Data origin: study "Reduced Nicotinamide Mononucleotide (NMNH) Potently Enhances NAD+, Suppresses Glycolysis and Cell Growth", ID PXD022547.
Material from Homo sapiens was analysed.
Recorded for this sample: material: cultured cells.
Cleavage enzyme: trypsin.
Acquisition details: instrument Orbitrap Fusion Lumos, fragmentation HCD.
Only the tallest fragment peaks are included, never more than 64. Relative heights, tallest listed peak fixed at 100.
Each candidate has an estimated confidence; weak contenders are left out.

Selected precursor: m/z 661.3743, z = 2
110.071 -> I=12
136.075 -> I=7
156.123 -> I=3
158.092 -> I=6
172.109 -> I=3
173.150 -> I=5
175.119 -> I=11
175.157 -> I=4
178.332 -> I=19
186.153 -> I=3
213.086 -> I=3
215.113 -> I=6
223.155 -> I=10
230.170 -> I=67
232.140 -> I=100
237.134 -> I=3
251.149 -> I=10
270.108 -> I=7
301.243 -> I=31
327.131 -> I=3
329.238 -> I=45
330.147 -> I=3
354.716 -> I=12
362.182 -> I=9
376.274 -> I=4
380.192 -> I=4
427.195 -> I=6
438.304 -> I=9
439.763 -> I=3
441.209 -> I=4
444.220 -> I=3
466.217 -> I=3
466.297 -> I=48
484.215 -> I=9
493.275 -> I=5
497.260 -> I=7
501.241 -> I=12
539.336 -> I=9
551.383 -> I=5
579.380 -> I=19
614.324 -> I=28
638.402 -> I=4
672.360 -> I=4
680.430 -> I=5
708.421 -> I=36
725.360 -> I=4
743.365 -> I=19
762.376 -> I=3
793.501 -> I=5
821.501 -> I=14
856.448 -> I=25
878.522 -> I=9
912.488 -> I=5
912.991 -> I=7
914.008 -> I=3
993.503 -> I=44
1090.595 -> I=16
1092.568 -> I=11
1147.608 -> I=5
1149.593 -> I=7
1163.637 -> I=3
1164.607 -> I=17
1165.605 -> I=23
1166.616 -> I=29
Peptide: [TMT6plex]-VHIEIGPDGR [0.99]
Molecular formula: C55[13C]4H97N16[15N]O17; Monoisotopic mass: 1320.7353 Da; Precursor mass error: -0.9 ppm; Matched intensity: 76%; Neutral mass: 1320.734 Da
Peak labels:
immonium H: 110.071
y1-NH3+: 158.092
y1+: 175.119
internal-PD: 213.086
y2-NH3+: 215.113
internal-HI-CO: 223.155
whole tag: 230.170
y2+: 232.140
internal-HI: 251.149
internal-GPD: 270.108
a1+: 301.243
internal-GPDG: 327.131
b1+: 329.238
y3-NH3+: 330.147
internal-HIE-H2O: 362.182
internal-HIE: 380.192
y4-NH3+: 427.195
a2+: 438.304
b6++: 439.763
y4+: 444.220
b2+: 466.297
y5-NH3+: 484.215
internal-HIEI: 493.275
y9++: 497.260
y5+: 501.241
a3+: 551.383
b3+: 579.380
y6+: 614.324
a4+: 680.430
b4+: 708.421
y7-H2O+: 725.360
y7+: 743.365
b5+: 821.501
y8+: 856.448
b6+: 878.522
y9+: 993.503
b8+: 1090.595
b9+: 1147.608